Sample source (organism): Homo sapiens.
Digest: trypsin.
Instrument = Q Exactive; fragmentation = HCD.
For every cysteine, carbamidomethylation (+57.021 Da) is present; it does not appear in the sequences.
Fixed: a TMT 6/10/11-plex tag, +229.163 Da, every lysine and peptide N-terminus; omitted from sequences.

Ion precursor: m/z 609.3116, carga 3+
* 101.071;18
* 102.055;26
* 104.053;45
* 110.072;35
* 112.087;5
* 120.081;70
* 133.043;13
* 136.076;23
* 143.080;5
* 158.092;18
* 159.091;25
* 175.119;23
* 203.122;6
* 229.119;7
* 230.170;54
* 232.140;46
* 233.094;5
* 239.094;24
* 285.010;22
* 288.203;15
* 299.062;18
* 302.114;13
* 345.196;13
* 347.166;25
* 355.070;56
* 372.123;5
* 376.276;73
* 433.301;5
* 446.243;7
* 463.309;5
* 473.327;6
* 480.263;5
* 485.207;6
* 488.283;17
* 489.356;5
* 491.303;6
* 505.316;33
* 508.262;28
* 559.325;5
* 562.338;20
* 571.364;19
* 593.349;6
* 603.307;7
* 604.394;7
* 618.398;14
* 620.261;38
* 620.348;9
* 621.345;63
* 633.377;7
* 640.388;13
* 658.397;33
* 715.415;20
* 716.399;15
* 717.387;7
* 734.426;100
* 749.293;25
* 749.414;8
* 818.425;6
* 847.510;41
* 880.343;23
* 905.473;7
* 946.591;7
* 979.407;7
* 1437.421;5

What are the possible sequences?
DYLLLVMEGTDDGR
Probability correct: 99%

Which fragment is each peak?
102.055 imm. E
104.053 imm. M
112.087 imm. R-NH3
136.076 imm. Y
158.092 y1-NH3+
175.119 y1+
230.170 cleaved tag
232.140 y2+
345.196 b1+
347.166 y3+
480.263 a2+
508.262 b2+
593.349 a3+
620.261 y6+
621.345 b3+
734.426 b4+
749.293 y7+
847.510 b5+
880.343 y8+
946.591 b6+
979.407 y9+